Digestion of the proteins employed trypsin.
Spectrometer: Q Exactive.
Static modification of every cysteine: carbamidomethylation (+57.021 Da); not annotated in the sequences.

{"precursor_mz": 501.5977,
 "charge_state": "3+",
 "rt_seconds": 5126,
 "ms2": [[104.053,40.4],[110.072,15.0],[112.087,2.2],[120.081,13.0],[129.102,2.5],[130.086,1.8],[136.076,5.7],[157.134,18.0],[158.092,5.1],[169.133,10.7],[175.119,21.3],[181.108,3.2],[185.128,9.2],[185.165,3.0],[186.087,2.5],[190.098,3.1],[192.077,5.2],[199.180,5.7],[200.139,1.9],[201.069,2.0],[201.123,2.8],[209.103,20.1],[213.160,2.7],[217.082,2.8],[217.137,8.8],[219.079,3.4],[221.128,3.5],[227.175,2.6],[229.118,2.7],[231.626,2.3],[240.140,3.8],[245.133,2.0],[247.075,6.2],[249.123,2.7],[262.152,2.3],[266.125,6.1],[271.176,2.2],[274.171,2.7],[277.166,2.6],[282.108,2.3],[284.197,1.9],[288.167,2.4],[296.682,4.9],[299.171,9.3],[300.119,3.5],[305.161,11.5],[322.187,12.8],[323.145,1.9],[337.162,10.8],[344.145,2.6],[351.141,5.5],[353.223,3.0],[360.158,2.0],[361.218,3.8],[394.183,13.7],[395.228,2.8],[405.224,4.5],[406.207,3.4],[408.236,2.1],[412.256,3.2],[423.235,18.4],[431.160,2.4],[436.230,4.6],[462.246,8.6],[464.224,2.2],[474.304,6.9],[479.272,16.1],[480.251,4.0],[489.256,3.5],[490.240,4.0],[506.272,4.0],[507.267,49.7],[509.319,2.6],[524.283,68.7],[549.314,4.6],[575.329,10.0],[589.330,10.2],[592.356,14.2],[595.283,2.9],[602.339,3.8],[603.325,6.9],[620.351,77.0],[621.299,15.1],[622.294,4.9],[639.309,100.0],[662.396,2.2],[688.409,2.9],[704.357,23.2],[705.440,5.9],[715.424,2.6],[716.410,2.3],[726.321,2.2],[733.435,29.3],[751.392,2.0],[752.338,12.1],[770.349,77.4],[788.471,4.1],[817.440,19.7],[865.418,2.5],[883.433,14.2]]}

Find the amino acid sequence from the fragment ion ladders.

The precursor ion (m/z 501.5977, charge 3+) has a neutral mass of 1501.771 Da.

y series, read from the C-terminus, beginning at water plus a proton (19.018):
y1 175.119: +156.101 = R
y2 322.187: +147.068 = F
y3 423.235: +101.048 = T
y4 524.283: +101.048 = T
y5 639.309: +115.026 = D
y6 770.349: +131.040 = M
y7 883.433: +113.084 = L/I
Delta (MH+ - last y): 619.35 = an unread stretch

b series | from N-terminus | start H+ (1.007):
b2 209.103: +208.096 = maybe A + H; order not shown
b3 337.162: +128.059 = Q
b4 394.183: +57.021 = G
b5 507.267: +113.084 = L/I
b6 620.351: +113.084 = L/I
b7 733.435: +113.084 = L/I

These steps get as far as <gap 208.096>QGLLLMDTTFR, leaving the gaps open. I and L are not distinguished.

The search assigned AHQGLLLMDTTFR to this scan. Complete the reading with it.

AH weighs 208.096, for the gap of 208.096.
Peptide mass: 1501.771 Da (calculated).

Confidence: confident, 99%
Fragment annotation: 104.053 = imm(M), 110.072 = imm(H), 112.087 = imm(R-NH3), 120.081 = imm(F), 158.092 = y1-NH3, 175.119 = y1, 181.108 = a2, 186.087 = int. QG, 199.180 = int. LL-CO, 209.103 = b2, 217.082 = int. DT, 219.079 = int. MD-CO, 221.128 = int. TF-CO, 227.175 = int. LL, 245.133 = b5-H2O^2, 247.075 = int. MD, 249.123 = int. TF, 266.125 = int. HQ, 284.197 = int. GLL, 299.171 = int. QGL, 305.161 = y2-NH3, 322.187 = y2, 323.145 = int. HQG, 337.162 = b3, 360.158 = int. LMD, 394.183 = b4, 405.224 = y3-H2O, 406.207 = y3-NH3, 412.256 = int. QGLL, 423.235 = y3, 436.230 = int. HQGL, 479.272 = a5, 489.256 = b5-H2O, 490.240 = b5-NH3, 506.272 = y4-H2O, 507.267 = b5, 524.283 = y4, 592.356 = a6, 602.339 = b6-H2O, 603.325 = b6-NH3, 620.351 = b6, 621.299 = y5-H2O, 639.309 = y5, 705.440 = a7, 715.424 = b7-H2O, 716.410 = b7-NH3, 733.435 = b7, 752.338 = y6-H2O, 770.349 = y6, 865.418 = y7-H2O, 883.433 = y7